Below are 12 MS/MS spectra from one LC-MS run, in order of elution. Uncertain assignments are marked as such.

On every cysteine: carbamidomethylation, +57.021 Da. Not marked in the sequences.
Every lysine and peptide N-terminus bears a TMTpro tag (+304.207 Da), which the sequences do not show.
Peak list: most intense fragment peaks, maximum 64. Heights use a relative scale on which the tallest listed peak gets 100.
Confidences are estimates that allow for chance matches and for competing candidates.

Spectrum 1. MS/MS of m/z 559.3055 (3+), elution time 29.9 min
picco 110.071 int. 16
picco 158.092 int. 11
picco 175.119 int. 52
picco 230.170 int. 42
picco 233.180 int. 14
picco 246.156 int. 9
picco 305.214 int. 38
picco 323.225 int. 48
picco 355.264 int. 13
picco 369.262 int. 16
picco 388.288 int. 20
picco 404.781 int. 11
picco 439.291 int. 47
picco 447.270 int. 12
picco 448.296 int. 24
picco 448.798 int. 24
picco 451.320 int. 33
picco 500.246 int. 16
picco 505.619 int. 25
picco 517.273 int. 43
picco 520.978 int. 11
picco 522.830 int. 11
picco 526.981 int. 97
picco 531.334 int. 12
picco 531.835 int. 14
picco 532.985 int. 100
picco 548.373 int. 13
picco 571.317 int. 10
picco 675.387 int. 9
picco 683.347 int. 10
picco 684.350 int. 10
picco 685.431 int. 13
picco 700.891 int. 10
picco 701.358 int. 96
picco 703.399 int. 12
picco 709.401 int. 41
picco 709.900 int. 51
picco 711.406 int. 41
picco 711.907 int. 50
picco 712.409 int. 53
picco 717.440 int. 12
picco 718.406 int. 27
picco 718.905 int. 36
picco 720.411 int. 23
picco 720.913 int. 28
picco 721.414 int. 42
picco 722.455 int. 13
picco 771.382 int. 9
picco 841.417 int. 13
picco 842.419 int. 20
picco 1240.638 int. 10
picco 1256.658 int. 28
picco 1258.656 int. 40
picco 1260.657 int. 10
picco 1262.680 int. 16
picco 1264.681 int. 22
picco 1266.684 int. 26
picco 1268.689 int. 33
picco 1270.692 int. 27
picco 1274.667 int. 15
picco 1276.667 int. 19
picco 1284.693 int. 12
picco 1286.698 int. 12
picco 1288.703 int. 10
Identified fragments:
158.09 y1-NH3+
175.12 y1+
246.16 y2+
305.21 cleaved tag
369.26 b1++
404.78 b2++
439.29 b3-H3PO4++
500.25 y5-NH3+
517.27 y5+
531.33 b5-H3PO4++
531.84 b5-H3PO4++ 13C
571.32 b5-H2O++
683.35 y7-H2O+
701.36 y7+
841.42 y9-H3PO4+
Peptide: KAS(ph)PSPSSAR (98%)
Elemental formula: C56[13C]14H121N16[15N]4O24P
Calculated mass: 1674.8951 Da
Bond coverage: 6 of 9
Protein: Coiled-coil domain-containing protein 177 (CCDC177, Q9NQR7)

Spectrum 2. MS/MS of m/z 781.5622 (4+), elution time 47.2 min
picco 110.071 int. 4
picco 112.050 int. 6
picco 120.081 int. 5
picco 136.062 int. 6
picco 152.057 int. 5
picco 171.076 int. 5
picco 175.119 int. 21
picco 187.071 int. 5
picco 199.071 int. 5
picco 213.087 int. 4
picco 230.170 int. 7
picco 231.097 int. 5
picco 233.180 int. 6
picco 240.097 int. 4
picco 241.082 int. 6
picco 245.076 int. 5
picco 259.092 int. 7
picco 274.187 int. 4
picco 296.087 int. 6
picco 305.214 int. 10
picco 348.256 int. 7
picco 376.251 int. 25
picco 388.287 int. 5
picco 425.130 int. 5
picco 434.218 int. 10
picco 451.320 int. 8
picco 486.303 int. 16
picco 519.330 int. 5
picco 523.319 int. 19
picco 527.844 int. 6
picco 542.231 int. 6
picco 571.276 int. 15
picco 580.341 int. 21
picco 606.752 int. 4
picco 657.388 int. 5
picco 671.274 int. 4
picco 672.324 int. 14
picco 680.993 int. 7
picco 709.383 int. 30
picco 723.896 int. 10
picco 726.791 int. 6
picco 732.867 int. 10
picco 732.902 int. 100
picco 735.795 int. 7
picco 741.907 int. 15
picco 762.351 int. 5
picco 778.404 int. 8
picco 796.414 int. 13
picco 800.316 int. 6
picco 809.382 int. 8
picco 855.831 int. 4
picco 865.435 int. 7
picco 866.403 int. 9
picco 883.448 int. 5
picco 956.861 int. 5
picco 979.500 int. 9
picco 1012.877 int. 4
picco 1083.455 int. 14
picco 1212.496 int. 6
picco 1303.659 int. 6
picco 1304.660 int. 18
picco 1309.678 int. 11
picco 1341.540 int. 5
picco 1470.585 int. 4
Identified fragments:
110.07 imm(H)
120.08 imm(F)
175.12 y1+
187.07 int(GE)
213.09 int(TE-H2O)
231.10 int(TE)
241.08 int(EE-H2O)
245.08 int(DE)
259.09 int(EE)
274.19 y2+
305.21 cleaved tag
348.26 a1+
376.25 b1+
434.22 y3+
523.32 b2+
542.23 y9++
571.28 y4+
580.34 b3+
606.75 y10++
671.27 y11++
672.32 y5+
709.38 b4+
726.79 y12-H2O++
735.80 y12++
778.40 b5-H2O+
796.41 b5+
800.32 y13++
809.38 y6+
855.83 y14-H2O++
865.44 b6-H2O+
866.40 y7+
883.45 b6+
956.86 y16-H3PO4++
1083.46 y9+
1212.50 y10+
1341.54 y11+
1470.59 y12+
Peptide: AFGESSTES(ph)DEEEEEGCGHTHCVR (90%); alternatively AFGESST(ph)ESDEEEEEGCGHTHCVR (5%)
Positional isomers that this scan does not fully resolve.
Elemental formula: C115[13C]7H185N34[15N]2O54PS2
Calculated mass: 3122.2191 Da
Bond coverage: 18 of 23
Protein: E3 ubiquitin-protein ligase PPP1R11 (PPP1R11, O60927)

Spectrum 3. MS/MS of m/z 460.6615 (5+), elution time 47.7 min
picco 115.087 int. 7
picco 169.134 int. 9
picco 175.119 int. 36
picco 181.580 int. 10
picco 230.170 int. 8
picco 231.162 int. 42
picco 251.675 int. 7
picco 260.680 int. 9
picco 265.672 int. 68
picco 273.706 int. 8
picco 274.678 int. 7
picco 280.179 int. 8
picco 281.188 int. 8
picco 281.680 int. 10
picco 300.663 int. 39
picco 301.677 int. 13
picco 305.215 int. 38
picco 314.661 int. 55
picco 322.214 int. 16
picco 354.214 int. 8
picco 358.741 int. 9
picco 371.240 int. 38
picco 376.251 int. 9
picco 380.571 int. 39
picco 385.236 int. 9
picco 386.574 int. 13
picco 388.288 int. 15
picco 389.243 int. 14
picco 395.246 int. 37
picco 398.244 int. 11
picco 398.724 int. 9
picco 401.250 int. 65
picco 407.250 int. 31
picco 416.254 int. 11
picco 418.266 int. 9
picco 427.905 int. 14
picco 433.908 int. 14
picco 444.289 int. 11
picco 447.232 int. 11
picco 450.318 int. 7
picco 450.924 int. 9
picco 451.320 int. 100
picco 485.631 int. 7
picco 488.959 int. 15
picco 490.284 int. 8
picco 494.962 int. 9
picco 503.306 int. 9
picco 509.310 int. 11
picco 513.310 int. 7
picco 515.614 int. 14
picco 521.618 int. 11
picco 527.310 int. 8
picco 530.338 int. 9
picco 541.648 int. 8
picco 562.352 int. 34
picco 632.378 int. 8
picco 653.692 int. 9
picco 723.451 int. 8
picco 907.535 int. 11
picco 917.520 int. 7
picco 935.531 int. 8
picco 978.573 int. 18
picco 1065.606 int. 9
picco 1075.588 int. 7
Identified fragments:
231.16 b1++
265.67 b2-H3PO4++
281.68 y2-NH3++
305.22 cleaved tag
314.66 b2++
407.25 b5-H3PO4++
447.23 b5-H2O++
451.32 y1+
521.62 b11+++
530.34 b2-H3PO4+
562.35 y2-NH3+
Peptide: RS(ph)PVSTRPLPSASQK (90%)
Elemental formula: C84[13C]14H170N25[15N]4O31P
Calculated mass: 2298.2706 Da
Bond coverage: 4 of 14
Protein: Protein LSM14 homolog A (LSM14A, Q8ND56)

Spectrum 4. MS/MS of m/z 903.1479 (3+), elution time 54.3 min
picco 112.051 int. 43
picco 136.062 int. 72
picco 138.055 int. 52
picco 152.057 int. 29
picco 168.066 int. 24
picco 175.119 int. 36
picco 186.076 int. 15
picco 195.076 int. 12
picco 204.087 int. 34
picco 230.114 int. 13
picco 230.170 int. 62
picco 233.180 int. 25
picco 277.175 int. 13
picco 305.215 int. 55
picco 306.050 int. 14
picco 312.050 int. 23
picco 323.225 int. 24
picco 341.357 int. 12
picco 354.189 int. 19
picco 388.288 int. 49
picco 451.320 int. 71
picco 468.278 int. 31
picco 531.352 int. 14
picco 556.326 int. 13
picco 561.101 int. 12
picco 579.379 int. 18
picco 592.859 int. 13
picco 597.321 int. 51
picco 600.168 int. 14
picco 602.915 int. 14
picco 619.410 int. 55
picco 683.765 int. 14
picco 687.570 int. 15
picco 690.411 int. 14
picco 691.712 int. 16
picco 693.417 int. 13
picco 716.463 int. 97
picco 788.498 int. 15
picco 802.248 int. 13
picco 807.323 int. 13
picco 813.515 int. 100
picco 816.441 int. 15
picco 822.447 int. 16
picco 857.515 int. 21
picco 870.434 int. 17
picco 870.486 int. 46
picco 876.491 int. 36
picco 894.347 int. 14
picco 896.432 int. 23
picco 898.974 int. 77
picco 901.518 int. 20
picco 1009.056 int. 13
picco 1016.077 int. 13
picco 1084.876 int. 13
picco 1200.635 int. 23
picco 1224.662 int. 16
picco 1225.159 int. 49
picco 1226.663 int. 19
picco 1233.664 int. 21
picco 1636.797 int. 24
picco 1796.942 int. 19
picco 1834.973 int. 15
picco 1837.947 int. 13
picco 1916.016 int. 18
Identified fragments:
305.22 cleaved tag
451.32 y1+
468.28 b1+
597.32 b2+
619.41 y3+
716.46 y4+
813.52 y5+
857.52 y10-H3PO4++
870.49 precursor-H3PO4+++
896.43 b5+
898.97 b10-H3PO4++
1796.94 b10-H3PO4+
Peptide: YEPSDKDRQS(ph)PPPAK (98%)
Elemental formula: C98[13C]21H191N24[15N]6O38P
Calculated mass: 2706.4200 Da
Bond coverage: 7 of 14
Protein: Zinc finger CCCH domain-containing protein 18 (ZC3H18, Q86VM9)

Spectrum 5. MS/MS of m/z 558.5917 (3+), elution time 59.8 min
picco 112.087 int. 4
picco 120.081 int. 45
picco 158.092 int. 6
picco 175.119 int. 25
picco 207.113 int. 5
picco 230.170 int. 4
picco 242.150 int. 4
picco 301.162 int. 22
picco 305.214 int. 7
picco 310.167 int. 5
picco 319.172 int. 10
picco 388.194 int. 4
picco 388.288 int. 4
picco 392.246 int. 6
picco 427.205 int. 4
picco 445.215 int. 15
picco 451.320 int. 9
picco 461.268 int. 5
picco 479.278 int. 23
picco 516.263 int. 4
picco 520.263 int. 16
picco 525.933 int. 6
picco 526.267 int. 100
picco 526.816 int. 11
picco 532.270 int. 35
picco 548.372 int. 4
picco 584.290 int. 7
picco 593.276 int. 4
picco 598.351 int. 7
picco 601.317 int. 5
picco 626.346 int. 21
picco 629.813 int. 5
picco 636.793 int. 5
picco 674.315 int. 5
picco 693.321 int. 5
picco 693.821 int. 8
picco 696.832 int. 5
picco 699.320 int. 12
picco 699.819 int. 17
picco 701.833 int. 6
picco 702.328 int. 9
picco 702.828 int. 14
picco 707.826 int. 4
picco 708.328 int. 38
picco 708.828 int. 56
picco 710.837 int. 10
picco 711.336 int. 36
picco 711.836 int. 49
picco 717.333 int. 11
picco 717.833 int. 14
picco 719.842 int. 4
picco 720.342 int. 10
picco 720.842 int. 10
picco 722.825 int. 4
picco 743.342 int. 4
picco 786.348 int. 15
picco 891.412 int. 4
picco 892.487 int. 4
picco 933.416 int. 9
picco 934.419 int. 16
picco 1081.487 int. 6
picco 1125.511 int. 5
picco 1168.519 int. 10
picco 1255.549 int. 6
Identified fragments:
112.09 imm(R-NH3)
120.08 imm(F)
158.09 y1-NH3+
175.12 y1+
301.16 y3-H2O+
305.21 cleaved tag
319.17 y3+
388.19 y4-H3PO4+
392.25 b1+
445.22 y5-H3PO4+
461.27 b2-H2O+
479.28 b2+
525.93 precursor-H3PO4+++
598.35 a3+
601.32 y6-H3PO4+
626.35 b3+
Peptide: SSFFSDRGS(ph)GSR (85%); alternatively SSFFSDRGSGS(ph)R (5%); alternatively SSFFS(ph)DRGSGSR (5%)
Positional isomers that this scan does not fully resolve.
Elemental formula: C61[13C]7H106N19[15N]2O26P
Calculated mass: 1672.7531 Da
Bond coverage: 5 of 11
Protein: ATP-dependent RNA helicase DDX3X (DDX3X, O00571)

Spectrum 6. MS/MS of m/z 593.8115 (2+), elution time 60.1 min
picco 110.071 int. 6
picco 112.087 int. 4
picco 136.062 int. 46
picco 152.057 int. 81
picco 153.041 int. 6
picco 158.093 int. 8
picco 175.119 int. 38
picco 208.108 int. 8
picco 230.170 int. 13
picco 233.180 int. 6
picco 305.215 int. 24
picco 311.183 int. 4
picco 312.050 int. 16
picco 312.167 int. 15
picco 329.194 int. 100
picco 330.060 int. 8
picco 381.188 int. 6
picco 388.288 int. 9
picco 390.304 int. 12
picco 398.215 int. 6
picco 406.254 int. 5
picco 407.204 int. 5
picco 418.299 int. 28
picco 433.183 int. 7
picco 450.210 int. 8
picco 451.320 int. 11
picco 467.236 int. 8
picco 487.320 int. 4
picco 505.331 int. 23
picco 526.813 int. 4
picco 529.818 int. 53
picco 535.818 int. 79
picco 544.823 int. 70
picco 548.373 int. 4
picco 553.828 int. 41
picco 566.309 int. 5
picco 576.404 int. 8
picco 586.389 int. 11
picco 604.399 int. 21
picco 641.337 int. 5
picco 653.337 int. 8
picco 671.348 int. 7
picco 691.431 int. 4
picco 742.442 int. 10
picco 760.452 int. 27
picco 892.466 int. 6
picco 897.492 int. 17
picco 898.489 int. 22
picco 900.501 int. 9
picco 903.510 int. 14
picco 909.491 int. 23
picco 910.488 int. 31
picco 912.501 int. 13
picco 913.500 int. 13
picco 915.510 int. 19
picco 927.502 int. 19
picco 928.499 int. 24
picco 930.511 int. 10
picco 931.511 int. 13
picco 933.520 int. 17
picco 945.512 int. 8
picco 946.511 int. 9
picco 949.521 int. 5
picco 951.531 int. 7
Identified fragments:
112.09 imm(R-NH3)
158.09 y1-NH3+
175.12 y1+
305.22 cleaved tag
311.18 y3-H2O+
312.17 y3-NH3+
329.19 y3+
390.30 a1+
398.22 y4-H3PO4+
418.30 b1+
487.32 b2-H2O+
505.33 b2+
544.82 precursor-H3PO4++
576.40 a3+
586.39 b3-H2O+
604.40 b3+
671.35 y7-H3PO4+
691.43 b4+
760.45 b5-H3PO4+
Peptide: ISVSS(ph)PGR (99%)
Elemental formula: C41[13C]7H85N12[15N]2O18P
Calculated mass: 1185.6079 Da
Bond coverage: 6 of 7
Protein: Protein phosphatase 1 regulatory subunit 37 (PPP1R37, O75864)

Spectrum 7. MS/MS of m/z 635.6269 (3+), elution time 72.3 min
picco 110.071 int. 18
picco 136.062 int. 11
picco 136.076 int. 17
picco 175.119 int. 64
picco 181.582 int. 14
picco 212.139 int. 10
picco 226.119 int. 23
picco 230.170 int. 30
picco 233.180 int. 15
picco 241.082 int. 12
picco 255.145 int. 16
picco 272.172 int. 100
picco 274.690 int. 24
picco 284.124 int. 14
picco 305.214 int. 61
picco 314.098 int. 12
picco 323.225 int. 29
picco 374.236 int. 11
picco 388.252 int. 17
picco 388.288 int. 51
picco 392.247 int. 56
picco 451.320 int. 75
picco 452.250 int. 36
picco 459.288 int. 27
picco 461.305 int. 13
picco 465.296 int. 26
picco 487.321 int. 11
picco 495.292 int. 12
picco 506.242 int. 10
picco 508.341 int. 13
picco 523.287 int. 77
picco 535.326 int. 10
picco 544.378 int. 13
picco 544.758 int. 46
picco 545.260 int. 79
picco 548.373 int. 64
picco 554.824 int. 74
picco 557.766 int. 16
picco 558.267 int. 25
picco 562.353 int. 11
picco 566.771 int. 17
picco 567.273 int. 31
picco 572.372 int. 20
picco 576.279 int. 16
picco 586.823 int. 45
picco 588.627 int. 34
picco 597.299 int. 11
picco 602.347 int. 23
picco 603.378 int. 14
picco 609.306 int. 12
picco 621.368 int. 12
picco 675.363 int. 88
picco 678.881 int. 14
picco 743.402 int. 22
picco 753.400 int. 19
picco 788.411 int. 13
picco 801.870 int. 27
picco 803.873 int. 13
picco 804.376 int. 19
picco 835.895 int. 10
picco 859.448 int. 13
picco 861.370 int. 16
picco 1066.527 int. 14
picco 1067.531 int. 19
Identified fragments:
136.08 imm(Y)
175.12 y1+
255.15 y2-NH3+
272.17 y2+
305.21 cleaved tag
452.25 b1+
459.29 b2-CH4SO+
495.29 a2+
523.29 b2+
Peptide: M(ox)ATLY(ph)SRTQT(ph)PR (20%); alternatively M(ox)AT(ph)LYSRTQT(ph)PR (20%); alternatively M(ox)ATLYS(ph)RTQT(ph)PR (10%); alternatively M(ox)ATLYSRT(ph)QT(ph)PR (10%); alternatively anything else (40%)
Positional isomers that this scan does not fully resolve.

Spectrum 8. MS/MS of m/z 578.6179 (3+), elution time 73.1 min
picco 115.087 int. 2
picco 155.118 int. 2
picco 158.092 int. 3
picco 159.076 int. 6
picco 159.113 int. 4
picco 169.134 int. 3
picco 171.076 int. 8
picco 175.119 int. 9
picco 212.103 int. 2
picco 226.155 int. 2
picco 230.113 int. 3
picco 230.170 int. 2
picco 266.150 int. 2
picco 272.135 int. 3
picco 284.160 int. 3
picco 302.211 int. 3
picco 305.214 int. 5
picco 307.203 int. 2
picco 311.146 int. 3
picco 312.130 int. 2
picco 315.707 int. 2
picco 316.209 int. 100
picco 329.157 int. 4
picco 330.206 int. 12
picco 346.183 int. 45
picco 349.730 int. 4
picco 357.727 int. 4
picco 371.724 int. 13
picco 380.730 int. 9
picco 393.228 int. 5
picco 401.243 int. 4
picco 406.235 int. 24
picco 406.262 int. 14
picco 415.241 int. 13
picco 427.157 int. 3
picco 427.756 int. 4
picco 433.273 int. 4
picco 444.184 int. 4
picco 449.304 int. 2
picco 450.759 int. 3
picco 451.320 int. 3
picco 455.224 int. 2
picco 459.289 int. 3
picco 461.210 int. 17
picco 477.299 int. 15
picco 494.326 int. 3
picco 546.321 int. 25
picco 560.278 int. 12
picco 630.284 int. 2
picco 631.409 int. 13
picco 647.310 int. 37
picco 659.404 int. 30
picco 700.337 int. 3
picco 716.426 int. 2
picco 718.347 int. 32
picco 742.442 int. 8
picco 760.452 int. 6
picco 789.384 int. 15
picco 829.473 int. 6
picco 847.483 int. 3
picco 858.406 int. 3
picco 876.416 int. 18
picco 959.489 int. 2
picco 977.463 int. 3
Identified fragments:
158.09 y1-NH3+
159.08 int(SA)
175.12 y1+
212.10 int(SAA-H2O)
230.11 int(SAA)
272.14 y2-NH3+
305.21 cleaved tag
329.16 y3-NH3+
346.18 y3+
406.26 b1+
444.18 y4-NH3+
449.30 a2+
459.29 b2-H2O+
461.21 y4+
477.30 b2+
546.32 b3-H3PO4+
560.28 y5+
630.28 y6-NH3+
647.31 y6+
659.40 b4-H3PO4+
700.34 y7-H2O+
718.35 y7+
760.45 b5-H3PO4+
789.38 y8+
847.48 b6-H3PO4+
858.41 y9-H2O+
876.42 y9+
977.46 y10+
Peptide: TAS(ph)LTSAASVDGNR (99%)
Elemental formula: C61[13C]7H118N19[15N]2O29P
Calculated mass: 1732.8317 Da
Bond coverage: 11 of 13
Protein: Protein NDRG2 (NDRG2, Q9UN36)

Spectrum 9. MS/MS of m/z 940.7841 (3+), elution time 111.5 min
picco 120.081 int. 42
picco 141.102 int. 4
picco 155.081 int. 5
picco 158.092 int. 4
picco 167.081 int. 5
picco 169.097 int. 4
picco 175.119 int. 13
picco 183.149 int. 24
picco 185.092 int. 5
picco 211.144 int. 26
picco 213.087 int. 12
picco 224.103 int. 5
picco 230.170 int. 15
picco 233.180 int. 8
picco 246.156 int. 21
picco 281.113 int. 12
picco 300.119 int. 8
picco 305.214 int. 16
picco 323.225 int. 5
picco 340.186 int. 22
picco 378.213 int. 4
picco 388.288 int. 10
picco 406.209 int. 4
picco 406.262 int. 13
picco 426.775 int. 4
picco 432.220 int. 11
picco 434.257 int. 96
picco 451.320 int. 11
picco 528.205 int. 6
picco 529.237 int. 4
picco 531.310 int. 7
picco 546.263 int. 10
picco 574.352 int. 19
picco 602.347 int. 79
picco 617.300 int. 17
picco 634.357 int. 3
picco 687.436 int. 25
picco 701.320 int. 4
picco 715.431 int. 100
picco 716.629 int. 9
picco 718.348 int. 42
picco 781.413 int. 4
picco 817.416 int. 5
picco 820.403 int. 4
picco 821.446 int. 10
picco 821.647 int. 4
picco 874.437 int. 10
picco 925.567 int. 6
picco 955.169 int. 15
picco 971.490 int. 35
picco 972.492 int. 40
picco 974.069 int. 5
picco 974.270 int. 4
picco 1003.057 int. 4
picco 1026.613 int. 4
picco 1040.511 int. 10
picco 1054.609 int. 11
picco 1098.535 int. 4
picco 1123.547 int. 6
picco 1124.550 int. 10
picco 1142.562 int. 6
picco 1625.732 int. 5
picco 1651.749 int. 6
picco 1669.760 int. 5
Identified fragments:
141.10 int(PA-CO)
155.08 int(PG)
158.09 y1-NH3+
169.10 int(PA)
175.12 y1+
183.15 int(LP-CO)
185.09 int(PD-CO)
211.14 int(LP)
213.09 int(PD)
246.16 y2+
300.12 int(PDS)
305.21 cleaved tag
340.19 int(PLE)
406.26 a1+
432.22 y4+
434.26 b1+
528.21 int(PDSGGN)
529.24 y5-NH3+
531.31 b2+
546.26 y5+
574.35 a3+
602.35 b3+
617.30 y6+
687.44 a4+
701.32 y7-NH3+
715.43 b4+
718.35 y7+
817.42 y8+
874.44 y9+
925.57 b6+
971.49 y10+
972.49 y10+ 13C
1026.61 a7+
1040.51 y11-H3PO4+
1054.61 b7+
Peptide: EPALPLEPDSGGNTS(ph)PGVTANGEAR (95%)
Elemental formula: C109[13C]7H188N31[15N]2O46P
Calculated mass: 2819.3299 Da
Bond coverage: 15 of 24
Protein: Rho guanine nucleotide exchange factor 2 (ARHGEF2, Q92974)

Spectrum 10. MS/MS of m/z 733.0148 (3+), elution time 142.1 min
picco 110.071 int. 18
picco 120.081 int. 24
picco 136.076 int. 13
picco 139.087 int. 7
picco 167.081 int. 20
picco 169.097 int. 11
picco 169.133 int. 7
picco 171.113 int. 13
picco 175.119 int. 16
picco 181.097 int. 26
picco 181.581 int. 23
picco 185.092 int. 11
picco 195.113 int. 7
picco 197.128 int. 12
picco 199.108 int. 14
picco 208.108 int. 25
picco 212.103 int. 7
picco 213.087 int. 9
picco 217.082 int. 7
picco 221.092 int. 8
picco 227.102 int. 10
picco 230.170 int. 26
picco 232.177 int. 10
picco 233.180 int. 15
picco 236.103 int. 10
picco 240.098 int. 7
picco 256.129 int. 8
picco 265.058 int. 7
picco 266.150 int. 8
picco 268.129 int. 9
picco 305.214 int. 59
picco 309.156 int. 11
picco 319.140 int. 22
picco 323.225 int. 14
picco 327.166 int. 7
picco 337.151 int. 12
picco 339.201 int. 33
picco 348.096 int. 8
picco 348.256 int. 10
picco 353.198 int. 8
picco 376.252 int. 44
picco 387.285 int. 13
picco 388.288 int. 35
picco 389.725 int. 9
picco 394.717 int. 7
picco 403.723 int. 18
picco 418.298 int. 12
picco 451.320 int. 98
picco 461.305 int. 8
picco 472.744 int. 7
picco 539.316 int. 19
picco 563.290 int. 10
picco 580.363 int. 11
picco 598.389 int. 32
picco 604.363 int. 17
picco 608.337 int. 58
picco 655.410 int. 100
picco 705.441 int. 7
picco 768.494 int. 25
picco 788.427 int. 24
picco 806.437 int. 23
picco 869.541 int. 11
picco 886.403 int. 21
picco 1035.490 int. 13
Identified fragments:
120.08 imm(F)
136.08 imm(Y)
171.11 int(LG)
181.10 int(PT-H2O)
199.11 int(PT)
265.06 int(S(ph)P)
305.21 cleaved tag
348.26 a1+
376.25 b1+
451.32 y1+
539.32 b2+
598.39 y2+
608.34 b3-H3PO4+
655.41 y3+
768.49 y4+
806.44 b5-H3PO4+
869.54 y5+
886.40 b5-H2O+
Peptide: AYS(ph)PTCS(ph)PTLGFK (98%)
Elemental formula: C80[13C]14H149N17[15N]4O32P2S
Calculated mass: 2196.0225 Da
Bond coverage: 7 of 12
Protein: Transcription factor Gibbin (AHDC1, Q5TGY3)

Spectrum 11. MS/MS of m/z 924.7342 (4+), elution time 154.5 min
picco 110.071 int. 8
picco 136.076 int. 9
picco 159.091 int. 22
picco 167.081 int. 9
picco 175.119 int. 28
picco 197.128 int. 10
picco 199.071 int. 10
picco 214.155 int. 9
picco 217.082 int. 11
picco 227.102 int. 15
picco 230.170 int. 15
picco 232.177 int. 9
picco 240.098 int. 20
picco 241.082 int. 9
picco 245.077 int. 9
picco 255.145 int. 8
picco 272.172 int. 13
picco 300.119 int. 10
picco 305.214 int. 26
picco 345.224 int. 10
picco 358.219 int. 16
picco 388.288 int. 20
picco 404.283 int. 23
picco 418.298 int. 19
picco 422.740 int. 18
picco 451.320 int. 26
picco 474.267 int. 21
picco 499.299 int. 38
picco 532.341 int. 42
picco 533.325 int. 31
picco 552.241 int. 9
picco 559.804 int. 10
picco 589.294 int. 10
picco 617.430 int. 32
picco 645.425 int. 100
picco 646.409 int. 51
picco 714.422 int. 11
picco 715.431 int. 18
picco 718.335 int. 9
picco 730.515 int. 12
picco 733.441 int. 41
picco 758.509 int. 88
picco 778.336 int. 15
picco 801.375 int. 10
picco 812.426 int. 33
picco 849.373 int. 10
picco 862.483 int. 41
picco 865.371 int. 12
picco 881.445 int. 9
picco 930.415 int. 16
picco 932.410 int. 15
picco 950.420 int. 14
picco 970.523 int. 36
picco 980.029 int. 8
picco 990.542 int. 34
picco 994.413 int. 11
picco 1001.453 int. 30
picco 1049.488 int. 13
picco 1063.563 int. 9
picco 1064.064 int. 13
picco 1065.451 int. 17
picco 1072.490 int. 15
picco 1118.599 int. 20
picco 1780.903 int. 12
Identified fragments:
159.09 imm(W)
175.12 y1+
255.15 y2-NH3+
272.17 y2+
300.12 int(PSD)
305.21 cleaved tag
404.28 b1+
499.30 y4+
533.33 b2+
646.41 b3+
715.43 b4-H2O+
733.44 b4+
812.43 y7+
862.48 b5+
881.45 y8-H3PO4+
970.52 y15-H3PO4++
990.54 b6+
1063.56 y16-H3PO4++
1064.06 y16-H3PO4++ 13C
1118.60 b7+
Peptide: VELSEQQLQLWPSDVDKLS(ph)PTDNLPR (85%); alternatively VELSEQQLQLWPS(ph)DVDKLSPTDNLPR (10%)
Positional isomers that this scan does not fully resolve.
Elemental formula: C148[13C]14H262N37[15N]4O54P
Calculated mass: 3694.9105 Da
Bond coverage: 11 of 25
Protein: 2',3'-cyclic-nucleotide 3'-phosphodiesterase (CNP, P09543)

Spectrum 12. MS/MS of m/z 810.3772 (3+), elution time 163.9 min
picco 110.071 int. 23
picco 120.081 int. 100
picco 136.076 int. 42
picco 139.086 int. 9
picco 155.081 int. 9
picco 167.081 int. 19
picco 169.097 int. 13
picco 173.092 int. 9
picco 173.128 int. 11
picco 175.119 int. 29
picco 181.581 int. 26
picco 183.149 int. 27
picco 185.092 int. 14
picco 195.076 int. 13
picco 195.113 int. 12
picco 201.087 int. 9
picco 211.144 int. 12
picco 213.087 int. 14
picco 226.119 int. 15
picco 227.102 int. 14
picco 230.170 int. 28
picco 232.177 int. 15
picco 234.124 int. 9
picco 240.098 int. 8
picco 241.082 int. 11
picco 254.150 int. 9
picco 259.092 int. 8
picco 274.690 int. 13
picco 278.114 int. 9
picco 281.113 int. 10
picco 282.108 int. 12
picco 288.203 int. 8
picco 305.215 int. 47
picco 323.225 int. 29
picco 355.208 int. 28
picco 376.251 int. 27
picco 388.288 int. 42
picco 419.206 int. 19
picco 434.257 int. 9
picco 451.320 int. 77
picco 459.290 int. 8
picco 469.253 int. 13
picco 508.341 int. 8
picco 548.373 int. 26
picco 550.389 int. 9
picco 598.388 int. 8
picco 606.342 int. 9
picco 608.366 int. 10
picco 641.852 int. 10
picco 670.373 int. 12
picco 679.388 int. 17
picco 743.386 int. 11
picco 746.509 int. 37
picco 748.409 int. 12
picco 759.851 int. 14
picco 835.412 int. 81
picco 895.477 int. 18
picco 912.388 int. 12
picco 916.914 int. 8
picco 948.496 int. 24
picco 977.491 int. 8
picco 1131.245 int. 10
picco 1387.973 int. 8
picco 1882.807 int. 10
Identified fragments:
120.08 imm(F)
136.08 imm(Y)
175.12 y1+
305.22 cleaved tag
355.21 y3-CH4SO+
376.25 b1+
419.21 y3+
459.29 b2-H2O+
469.25 y4-CH4SO+
606.34 b3+
679.39 y6-CH4SO+
743.39 y6+
835.41 b5+
912.39 y14++
948.50 b6+
977.49 y8+
Peptide: ATENDIY(ph)NFFSPLNPM(ox)R (95%); alternatively ATENDIYNFFS(ph)PLNPM(ox)R (5%)
Positional isomers that this scan does not fully resolve.
Elemental formula: C99[13C]7H159N24[15N]2O35PS
Calculated mass: 2428.1095 Da
Bond coverage: 8 of 16
Protein: Heterogeneous nuclear ribonucleoprotein H2 (HNRNPH2, P55795)

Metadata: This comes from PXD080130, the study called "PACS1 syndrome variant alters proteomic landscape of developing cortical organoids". This one is from Homo sapiens. Organoids were sonicated and digested with trypsin on S-Traps, then labelled in five TMTpro 16-plexes with a pooled reference channel. Peptides were split for high-pH reverse-phase fractionation (8 fractions) and Fe-NTA phosphopeptide enrichment (5 fractions), then analysed on an Orbitrap Fusion Lumos. Sample conditions: material: cortical organoids. For digestion, trypsin was used. Acquisition details: instrument Orbitrap Fusion Lumos, fragmentation HCD.